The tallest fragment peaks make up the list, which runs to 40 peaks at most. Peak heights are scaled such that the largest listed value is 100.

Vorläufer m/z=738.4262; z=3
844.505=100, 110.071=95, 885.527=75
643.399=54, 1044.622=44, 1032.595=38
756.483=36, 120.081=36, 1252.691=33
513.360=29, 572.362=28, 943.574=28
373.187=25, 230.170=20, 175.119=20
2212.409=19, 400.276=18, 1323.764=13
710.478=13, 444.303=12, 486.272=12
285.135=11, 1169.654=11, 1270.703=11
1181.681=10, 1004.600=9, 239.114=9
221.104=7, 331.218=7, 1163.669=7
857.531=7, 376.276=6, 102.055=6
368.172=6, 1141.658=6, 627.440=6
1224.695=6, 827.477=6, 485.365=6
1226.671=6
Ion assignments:
- 102.055: imm. E
- 110.071: imm. H
- 120.081: imm. F
- 175.119: y1
- 221.104: internal HT-H2O
- 230.170: cleaved tag
- 239.114: internal HT
- 285.135: internal FH
- 331.218: b1
- 373.187: internal PFQ
- 444.303: b2
- 486.272: internal PFQL
- 572.362: b3
- 643.399: b4
- 756.483: b5
- 827.477: y7-NH3
- 844.505: y7
- 857.531: a6
- 885.527: b6
- 943.574: y8
- 1004.600: a7
- 1032.595: b7
- 1044.622: y9
- 1141.658: a8
- 1163.669: y10-H2O
- 1169.654: b8
- 1181.681: y10
- 1252.691: b9-H2O
- 1270.703: b9
Proposed sequence: [+229.1629]-TLQALEFHTVPFQLLAR (confidence 0.99)
Mods: a TMT 6/10/11-plex tag on the N-terminus
Matched intensity: 86%
Backbone bonds with an ion: 11 of 16
Source protein: Galectin-3-binding protein (LGALS3BP, Q08380)
Protein positions: 377-393
Order taken from the database: P11-A16

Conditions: Sample organism: Homo sapiens. The digest was prepared with trypsin. What were the spectra measured on? Q Exactive HF-X. Peaks come from MaxQuant's processed lists, in which most multiply charged fragments are given as 1+.